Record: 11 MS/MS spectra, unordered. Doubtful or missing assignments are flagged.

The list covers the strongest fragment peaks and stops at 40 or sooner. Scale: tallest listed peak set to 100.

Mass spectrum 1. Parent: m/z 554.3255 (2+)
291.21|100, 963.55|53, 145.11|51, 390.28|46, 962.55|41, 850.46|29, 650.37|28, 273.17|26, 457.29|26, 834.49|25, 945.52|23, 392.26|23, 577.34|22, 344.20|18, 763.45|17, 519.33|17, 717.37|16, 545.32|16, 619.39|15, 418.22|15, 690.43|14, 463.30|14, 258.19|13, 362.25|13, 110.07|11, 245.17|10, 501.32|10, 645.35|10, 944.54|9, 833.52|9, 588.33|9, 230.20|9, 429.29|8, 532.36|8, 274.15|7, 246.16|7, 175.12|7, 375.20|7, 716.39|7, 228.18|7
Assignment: (+144.10)-LC(+57.02)LNATK(+144.10) (confidence 99%)
Formula: C42[13C]6H86N12[15N]2O13S
Monoisotopic mass: 1106.6362 Da
Precursor mass error: +0.3 ppm
Cleavages seen: 6 of 6
Protein match: Radial spoke head 14 homolog (Rsph14, Q9D3W1)
Ions assigned:
291.21|100 y1, 963.55|53 unassigned, 145.11|51 cleaved tag, 390.28|46 unassigned, 962.55|41 unassigned, 850.46|29 y6, 650.37|28 unassigned, 273.17|26 unassigned, 457.29|26 unassigned, 834.49|25 unassigned, 945.52|23 unassigned, 392.26|23 y2, 577.34|22 y4, 344.20|18 unassigned, 763.45|17 unassigned, 519.33|17 unassigned, 717.37|16 unassigned, 545.32|16 parent-H2O++, 619.39|15 unassigned, 418.22|15 b2, 690.43|14 y5, 463.30|14 y3, 258.19|13 b1, 362.25|13 unassigned, 110.07|11 unassigned, 245.17|10 unassigned, 501.32|10 unassigned, 645.35|10 b4, 944.54|9 unassigned, 833.52|9 unassigned, 588.33|9 unassigned, 230.20|9 a1, 429.29|8 unassigned, 532.36|8 unassigned, 274.15|7 unassigned, 246.16|7 unassigned, 175.12|7 unassigned, 375.20|7 unassigned, 716.39|7 b5, 228.18|7 unassigned

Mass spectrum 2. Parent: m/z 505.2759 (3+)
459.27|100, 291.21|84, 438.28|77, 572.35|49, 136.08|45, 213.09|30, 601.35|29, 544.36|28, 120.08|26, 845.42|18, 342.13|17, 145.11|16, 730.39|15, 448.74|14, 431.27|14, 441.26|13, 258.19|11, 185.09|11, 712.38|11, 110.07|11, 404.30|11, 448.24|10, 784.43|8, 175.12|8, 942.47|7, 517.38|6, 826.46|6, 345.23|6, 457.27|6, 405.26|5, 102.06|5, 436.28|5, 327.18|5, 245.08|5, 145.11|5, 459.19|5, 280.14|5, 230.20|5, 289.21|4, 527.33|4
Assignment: (+144.10)-ISNIPDEYFK(+144.10) (confidence 99%)
Formula: C65[13C]6H108N14[15N]2O20
Monoisotopic mass: 1512.8068 Da
Precursor mass error: -0.6 ppm
Cleavages seen: 9 of 9
Protein match: Lumican (Lum, P51885)
Ions assigned:
459.27|100 b3, 291.21|84 y1, 438.28|77 y2, 572.35|49 b4, 136.08|45 imm. Y, 213.09|30 internal-PD, 601.35|29 y3, 544.36|28 a4, 120.08|26 imm. F, 845.42|18 y5, 342.13|17 internal-PDE, 145.11|16 cleaved tag, 730.39|15 y4, 448.74|14 unassigned, 431.27|14 a3, 441.26|13 b3-H2O, 258.19|11 b1, 185.09|11 internal-PD-CO, 712.38|11 y4-H2O, 110.07|11 unassigned, 404.30|11 unassigned, 448.24|10 unassigned, 784.43|8 b6, 175.12|8 unassigned, 942.47|7 y6, 517.38|6 unassigned, 826.46|6 unassigned, 345.23|6 b2, 457.27|6 unassigned, 405.26|5 unassigned, 102.06|5 imm. E, 436.28|5 unassigned, 327.18|5 unassigned, 245.08|5 internal-DE, 145.11|5 unassigned, 459.19|5 unassigned, 280.14|5 unassigned, 230.20|5 a1, 289.21|4 unassigned, 527.33|4 unassigned

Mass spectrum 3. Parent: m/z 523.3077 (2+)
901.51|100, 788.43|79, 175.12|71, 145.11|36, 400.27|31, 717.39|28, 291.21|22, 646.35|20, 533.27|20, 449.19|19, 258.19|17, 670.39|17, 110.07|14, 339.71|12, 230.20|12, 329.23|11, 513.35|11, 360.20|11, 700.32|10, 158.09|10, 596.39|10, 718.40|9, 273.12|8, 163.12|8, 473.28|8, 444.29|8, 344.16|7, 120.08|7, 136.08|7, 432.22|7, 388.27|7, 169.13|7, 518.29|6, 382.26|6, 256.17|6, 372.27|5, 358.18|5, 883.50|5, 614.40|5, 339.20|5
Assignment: (+144.10)-LAALTAADR (confidence 99%)
Formula: C42[13C]3H80N13[15N]O14
Monoisotopic mass: 1044.6049 Da
Precursor mass error: -3.9 ppm
Cleavages seen: 6 of 8
Protein match: Carnitine O-palmitoyltransferase 1, liver isoform (Cpt1a, P97742)
Ions assigned:
901.51|100 unassigned, 788.43|79 y8, 175.12|71 y1, 145.11|36 cleaved tag, 400.27|31 b3, 717.39|28 y7, 291.21|22 unassigned, 646.35|20 y6, 533.27|20 y5, 449.19|19 unassigned, 258.19|17 b1, 670.39|17 unassigned, 110.07|14 unassigned, 339.71|12 unassigned, 230.20|12 a1, 329.23|11 b2, 513.35|11 b4, 360.20|11 unassigned, 700.32|10 unassigned, 158.09|10 y1-NH3, 596.39|10 b5-H2O, 718.40|9 unassigned, 273.12|8 y2-NH3, 163.12|8 unassigned, 473.28|8 unassigned, 444.29|8 unassigned, 344.16|7 y3-NH3, 120.08|7 unassigned, 136.08|7 unassigned, 432.22|7 y4, 388.27|7 unassigned, 169.13|7 unassigned, 518.29|6 unassigned, 382.26|6 b3-H2O, 256.17|6 internal-AAL, 372.27|5 a3, 358.18|5 unassigned, 883.50|5 unassigned, 614.40|5 b5, 339.20|5 unassigned

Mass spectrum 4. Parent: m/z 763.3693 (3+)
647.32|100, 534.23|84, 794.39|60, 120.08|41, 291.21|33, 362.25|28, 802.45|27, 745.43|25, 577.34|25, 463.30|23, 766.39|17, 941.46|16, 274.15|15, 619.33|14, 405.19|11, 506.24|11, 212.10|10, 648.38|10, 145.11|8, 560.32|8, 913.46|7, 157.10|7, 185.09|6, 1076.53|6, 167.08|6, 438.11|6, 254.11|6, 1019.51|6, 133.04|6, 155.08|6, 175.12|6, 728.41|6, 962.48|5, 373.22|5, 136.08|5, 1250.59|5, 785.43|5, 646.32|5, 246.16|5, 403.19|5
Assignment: (+144.10)-EMELFFPSSGGC(+57.02)GPANTAK(+144.10) (confidence 99%)
Formula: C94[13C]6H154N24[15N]2O31S2
Monoisotopic mass: 2287.0857 Da
Precursor mass error: +0.2 ppm
Cleavages seen: 17 of 18
Protein match: Nucleoside diphosphate kinase homolog 7 (Nme7, Q9QXL8)
Ions assigned:
647.32|100 b4, 534.23|84 b3, 794.39|60 b5, 120.08|41 imm. F, 291.21|33 y1, 362.25|28 y2, 802.45|27 y7, 745.43|25 y6, 577.34|25 y4, 463.30|23 y3, 766.39|17 a5, 941.46|16 b6, 274.15|15 b1, 619.33|14 a4, 405.19|11 b2, 506.24|11 a3, 212.10|10 unassigned, 648.38|10 y5, 145.11|8 cleaved tag, 560.32|8 y4-NH3, 913.46|7 a6, 157.10|7 internal-PS-CO, 185.09|6 internal-PS, 1076.53|6 y10, 167.08|6 internal-PS-H2O, 438.11|6 unassigned, 254.11|6 unassigned, 1019.51|6 y9, 133.04|6 imm. C(cam), 155.08|6 internal-GP, 175.12|6 unassigned, 728.41|6 y6-NH3, 962.48|5 y8, 373.22|5 y6++, 136.08|5 unassigned, 1250.59|5 y12, 785.43|5 y7-NH3, 646.32|5 unassigned, 246.16|5 a1, 403.19|5 unassigned

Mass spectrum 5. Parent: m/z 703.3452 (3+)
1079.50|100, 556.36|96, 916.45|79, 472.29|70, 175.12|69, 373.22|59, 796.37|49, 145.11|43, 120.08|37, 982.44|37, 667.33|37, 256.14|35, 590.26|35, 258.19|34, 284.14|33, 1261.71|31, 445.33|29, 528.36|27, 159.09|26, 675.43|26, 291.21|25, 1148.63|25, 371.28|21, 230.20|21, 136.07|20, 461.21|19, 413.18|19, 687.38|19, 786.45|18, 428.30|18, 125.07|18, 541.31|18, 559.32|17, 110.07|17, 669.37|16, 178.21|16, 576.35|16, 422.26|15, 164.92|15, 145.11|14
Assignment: (+144.10)-IDVSQNDLPWEFMVDR (confidence 99%)
Formula: C91[13C]3H142N23[15N]O29S
Monoisotopic mass: 2107.0166 Da
Precursor mass error: -1.4 ppm
Cleavages seen: 11 of 15
Protein match: Thioredoxin domain-containing protein 11 (Txndc11, Q8K2W3)
Ions assigned:
1079.50|100 y8, 556.36|96 unassigned, 916.45|79 b7, 472.29|70 b3, 175.12|69 y1, 373.22|59 b2, 796.37|49 y6, 145.11|43 cleaved tag, 120.08|37 imm. F, 982.44|37 y7, 667.33|37 y5, 256.14|35 internal-PW-CO, 590.26|35 unassigned, 258.19|34 b1, 284.14|33 internal-PW, 1261.71|31 unassigned, 445.33|29 unassigned, 528.36|27 unassigned, 159.09|26 imm. W, 675.43|26 unassigned, 291.21|25 unassigned, 1148.63|25 unassigned, 371.28|21 unassigned, 230.20|21 a1, 136.07|20 unassigned, 461.21|19 unassigned, 413.18|19 internal-PWE, 687.38|19 b5, 786.45|18 unassigned, 428.30|18 unassigned, 125.07|18 unassigned, 541.31|18 b4-H2O, 559.32|17 b4, 110.07|17 unassigned, 669.37|16 b5-H2O, 178.21|16 unassigned, 576.35|16 unassigned, 422.26|15 unassigned, 164.92|15 unassigned, 145.11|14 unassigned

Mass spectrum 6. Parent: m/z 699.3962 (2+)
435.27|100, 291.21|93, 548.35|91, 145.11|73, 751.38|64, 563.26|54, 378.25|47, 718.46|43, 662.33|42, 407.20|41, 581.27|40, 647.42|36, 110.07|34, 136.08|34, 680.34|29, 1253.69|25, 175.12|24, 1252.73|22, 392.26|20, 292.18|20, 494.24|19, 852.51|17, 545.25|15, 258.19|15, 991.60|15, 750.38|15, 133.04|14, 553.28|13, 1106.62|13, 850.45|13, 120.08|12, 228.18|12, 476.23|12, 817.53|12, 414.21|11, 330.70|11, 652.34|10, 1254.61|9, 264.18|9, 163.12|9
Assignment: (+144.10)-FDSSVAVLGSK(+144.10) (confidence 99%)
Formula: C57[13C]6H104N14[15N]2O19
Monoisotopic mass: 1396.7806 Da
Precursor mass error: -1.9 ppm
Cleavages seen: 10 of 10
Protein match: E3 ubiquitin-protein ligase TRIM69 (Trim69, Q80X56)
Ions assigned:
435.27|100 y3, 291.21|93 y1, 548.35|91 y4, 145.11|73 cleaved tag, 751.38|64 b6, 563.26|54 b4-H2O, 378.25|47 y2, 718.46|43 y6, 662.33|42 b5-H2O, 407.20|41 b2, 581.27|40 b4, 647.42|36 y5, 110.07|34 unassigned, 136.08|34 unassigned, 680.34|29 b5, 1253.69|25 unassigned, 175.12|24 unassigned, 1252.73|22 unassigned, 392.26|20 unassigned, 292.18|20 b1, 494.24|19 b3, 852.51|17 unassigned, 545.25|15 unassigned, 258.19|15 unassigned, 991.60|15 y9, 750.38|15 unassigned, 133.04|14 unassigned, 553.28|13 unassigned, 1106.62|13 y10, 850.45|13 b7, 120.08|12 imm. F, 228.18|12 unassigned, 476.23|12 b3-H2O, 817.53|12 y7, 414.21|11 unassigned, 330.70|11 unassigned, 652.34|10 a5, 1254.61|9 unassigned, 264.18|9 a1, 163.12|9 unassigned

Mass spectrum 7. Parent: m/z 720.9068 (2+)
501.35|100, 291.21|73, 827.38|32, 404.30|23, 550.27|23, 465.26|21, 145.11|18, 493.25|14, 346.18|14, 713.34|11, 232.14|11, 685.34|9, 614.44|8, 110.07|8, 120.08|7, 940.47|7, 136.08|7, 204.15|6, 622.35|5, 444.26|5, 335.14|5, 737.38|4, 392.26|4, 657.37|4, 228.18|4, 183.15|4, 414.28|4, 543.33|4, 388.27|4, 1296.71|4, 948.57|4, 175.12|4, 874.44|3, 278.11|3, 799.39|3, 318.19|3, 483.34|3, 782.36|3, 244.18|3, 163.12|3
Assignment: (+144.10)-SNFGYNIPLK(+144.10) (confidence 99%)
Formula: C62[13C]6H105N15[15N]2O17
Monoisotopic mass: 1439.8016 Da
Precursor mass error: -1.8 ppm
Cleavages seen: 9 of 9
Protein match: Proteasome subunit alpha type-3 (Psma3, O70435)
Ions assigned:
501.35|100 y3, 291.21|73 y1, 827.38|32 b6, 404.30|23 y2, 550.27|23 b4, 465.26|21 a3, 145.11|18 cleaved tag, 493.25|14 b3, 346.18|14 b2, 713.34|11 b5, 232.14|11 b1, 685.34|9 a5, 614.44|8 y4, 110.07|8 unassigned, 120.08|7 imm. F, 940.47|7 b7, 136.08|7 imm. Y, 204.15|6 a1, 622.35|5 unassigned, 444.26|5 unassigned, 335.14|5 internal-GYN, 737.38|4 unassigned, 392.26|4 unassigned, 657.37|4 unassigned, 228.18|4 unassigned, 183.15|4 unassigned, 414.28|4 unassigned, 543.33|4 unassigned, 388.27|4 unassigned, 1296.71|4 unassigned, 948.57|4 y7, 175.12|4 unassigned, 874.44|3 unassigned, 278.11|3 internal-YN, 799.39|3 a6, 318.19|3 a2, 483.34|3 y3-H2O, 782.36|3 unassigned, 244.18|3 unassigned, 163.12|3 unassigned

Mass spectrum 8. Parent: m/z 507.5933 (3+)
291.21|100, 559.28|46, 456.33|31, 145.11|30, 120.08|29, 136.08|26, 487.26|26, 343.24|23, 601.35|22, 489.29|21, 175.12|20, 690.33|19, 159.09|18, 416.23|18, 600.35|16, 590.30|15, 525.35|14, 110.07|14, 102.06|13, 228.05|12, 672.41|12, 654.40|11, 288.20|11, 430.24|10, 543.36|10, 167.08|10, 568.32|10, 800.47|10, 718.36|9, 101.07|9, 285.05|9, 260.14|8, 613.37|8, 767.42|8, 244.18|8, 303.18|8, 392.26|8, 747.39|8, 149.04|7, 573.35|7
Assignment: (+144.10)-DLGEMLQTWGAR (confidence 99%)
Formula: C63[13C]3H105N18[15N]O20S
Monoisotopic mass: 1519.7575 Da
Precursor mass error: +0.4 ppm
Cleavages seen: 8 of 11
Protein match: Coiled-coil domain-containing protein 22 (Ccdc22, Q9JIG7)
Ions assigned:
291.21|100 unassigned, 559.28|46 b4, 456.33|31 unassigned, 145.11|30 cleaved tag, 120.08|29 unassigned, 136.08|26 unassigned, 487.26|26 unassigned, 343.24|23 unassigned, 601.35|22 unassigned, 489.29|21 unassigned, 175.12|20 y1, 690.33|19 b5, 159.09|18 imm. W, 416.23|18 y7++, 600.35|16 unassigned, 590.30|15 y5, 525.35|14 unassigned, 110.07|14 unassigned, 102.06|13 imm. E, 228.05|12 unassigned, 672.41|12 unassigned, 654.40|11 unassigned, 288.20|11 unassigned, 430.24|10 b3, 543.36|10 unassigned, 167.08|10 unassigned, 568.32|10 unassigned, 800.47|10 unassigned, 718.36|9 y6, 101.07|9 imm. Q, 285.05|9 unassigned, 260.14|8 b1, 613.37|8 unassigned, 767.42|8 unassigned, 244.18|8 unassigned, 303.18|8 y3, 392.26|8 unassigned, 747.39|8 unassigned, 149.04|7 unassigned, 573.35|7 unassigned

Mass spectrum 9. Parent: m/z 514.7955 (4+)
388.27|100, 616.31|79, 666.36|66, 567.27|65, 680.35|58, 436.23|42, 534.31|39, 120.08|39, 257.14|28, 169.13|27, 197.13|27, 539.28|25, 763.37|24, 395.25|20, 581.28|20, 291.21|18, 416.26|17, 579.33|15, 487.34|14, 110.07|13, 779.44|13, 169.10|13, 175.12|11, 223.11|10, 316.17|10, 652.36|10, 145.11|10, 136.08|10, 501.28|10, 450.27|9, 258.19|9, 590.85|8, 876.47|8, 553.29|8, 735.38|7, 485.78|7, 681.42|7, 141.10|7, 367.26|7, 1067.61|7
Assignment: (+144.10)-SFGMIPVLPAFAGHVPK(+144.10) (confidence 99%)
Formula: C93[13C]6H154N22[15N]2O21S
Monoisotopic mass: 2055.1583 Da
Precursor mass error: -2.6 ppm
Cleavages seen: 11 of 16
Protein match: Alpha-N-acetylglucosaminidase (Naglu, O88325)
Ions assigned:
388.27|100 y2, 616.31|79 unassigned, 666.36|66 unassigned, 567.27|65 b4, 680.35|58 b5, 436.23|42 b3, 534.31|39 y9++, 120.08|39 imm. F, 257.14|28 unassigned, 169.13|27 internal-PV-CO, 197.13|27 internal-PV, 539.28|25 a4, 763.37|24 unassigned, 395.25|20 unassigned, 581.28|20 internal-PAFAGH, 291.21|18 y1, 416.26|17 unassigned, 579.33|15 unassigned, 487.34|14 y3, 110.07|13 imm. H, 779.44|13 unassigned, 169.10|13 internal-PA, 175.12|11 unassigned, 223.11|10 unassigned, 316.17|10 internal-PAF, 652.36|10 a5, 145.11|10 cleaved tag, 136.08|10 unassigned, 501.28|10 unassigned, 450.27|9 y7++, 258.19|9 unassigned, 590.85|8 y10++, 876.47|8 b7, 553.29|8 unassigned, 735.38|7 unassigned, 485.78|7 y8++, 681.42|7 y5, 141.10|7 internal-PA-CO, 367.26|7 unassigned, 1067.61|7 y9

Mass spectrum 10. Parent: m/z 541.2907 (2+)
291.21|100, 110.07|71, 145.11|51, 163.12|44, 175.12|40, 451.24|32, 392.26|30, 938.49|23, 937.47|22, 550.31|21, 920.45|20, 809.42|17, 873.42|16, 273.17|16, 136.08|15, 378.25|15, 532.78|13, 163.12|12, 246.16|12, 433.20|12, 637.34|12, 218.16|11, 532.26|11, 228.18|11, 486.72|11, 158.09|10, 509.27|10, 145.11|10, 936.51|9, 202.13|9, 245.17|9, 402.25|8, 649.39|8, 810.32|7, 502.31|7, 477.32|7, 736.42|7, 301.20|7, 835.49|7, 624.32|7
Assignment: (+144.10)-GATVYSPSR (confidence 65%)
Ions assigned:
291.21|100 unassigned, 110.07|71 unassigned, 145.11|51 cleaved tag, 163.12|44 unassigned, 175.12|40 y1, 451.24|32 unassigned, 392.26|30 unassigned, 938.49|23 unassigned, 937.47|22 unassigned, 550.31|21 unassigned, 920.45|20 unassigned, 809.42|17 y7, 873.42|16 unassigned, 273.17|16 b2, 136.08|15 imm. Y, 378.25|15 unassigned, 532.78|13 parent-NH3++, 163.12|12 unassigned, 246.16|12 unassigned, 433.20|12 unassigned, 637.34|12 unassigned, 218.16|11 unassigned, 532.26|11 unassigned, 228.18|11 unassigned, 486.72|11 unassigned, 158.09|10 y1-NH3, 509.27|10 unassigned, 145.11|10 unassigned, 936.51|9 unassigned, 202.13|9 b1, 245.17|9 a2, 402.25|8 unassigned, 649.39|8 unassigned, 810.32|7 unassigned, 502.31|7 unassigned, 477.32|7 unassigned, 736.42|7 unassigned, 301.20|7 unassigned, 835.49|7 unassigned, 624.32|7 unassigned

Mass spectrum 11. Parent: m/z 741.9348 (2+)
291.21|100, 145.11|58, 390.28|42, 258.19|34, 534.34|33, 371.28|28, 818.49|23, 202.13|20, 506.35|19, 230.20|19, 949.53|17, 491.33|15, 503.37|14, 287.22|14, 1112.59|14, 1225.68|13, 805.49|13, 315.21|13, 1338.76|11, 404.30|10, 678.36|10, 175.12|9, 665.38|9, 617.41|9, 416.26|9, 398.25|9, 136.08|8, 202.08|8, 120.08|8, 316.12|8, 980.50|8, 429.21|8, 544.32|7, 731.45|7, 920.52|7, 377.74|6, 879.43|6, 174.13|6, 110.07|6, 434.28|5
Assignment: (+144.10)-ILYMSNNLVK(+144.10) (confidence 99%)
Formula: C62[13C]6H115N15[15N]2O17S
Monoisotopic mass: 1481.8520 Da
Precursor mass error: +2.1 ppm
Cleavages seen: 9 of 9
Protein match: Dynein axonemal light chain 1 (Dnal1, Q05A62)
Ions assigned:
291.21|100 y1, 145.11|58 cleaved tag, 390.28|42 y2, 258.19|34 b1, 534.34|33 b3, 371.28|28 b2, 818.49|23 y6, 202.13|20 unassigned, 506.35|19 a3, 230.20|19 a1, 949.53|17 y7, 491.33|15 unassigned, 503.37|14 y3, 287.22|14 unassigned, 1112.59|14 y8, 1225.68|13 y9, 805.49|13 unassigned, 315.21|13 unassigned, 1338.76|11 unassigned, 404.30|10 unassigned, 678.36|10 unassigned, 175.12|9 unassigned, 665.38|9 b4, 617.41|9 y4, 416.26|9 unassigned, 398.25|9 unassigned, 136.08|8 imm. Y, 202.08|8 internal-SN, 120.08|8 unassigned, 316.12|8 internal-SNN, 980.50|8 b7, 429.21|8 internal-SNNL, 544.32|7 unassigned, 731.45|7 y5, 920.52|7 unassigned, 377.74|6 unassigned, 879.43|6 unassigned, 174.13|6 unassigned, 110.07|6 unassigned, 434.28|5 unassigned

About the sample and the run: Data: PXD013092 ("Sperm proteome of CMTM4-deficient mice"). The sample under study is from Mus musculus. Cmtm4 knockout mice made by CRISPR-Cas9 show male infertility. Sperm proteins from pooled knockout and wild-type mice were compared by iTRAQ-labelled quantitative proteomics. Sample details: material: sperm; itraq mix: Cmtm4 knockout and wild type. Peptides were generated by digestion with trypsin. The measurements were made on Q Exactive.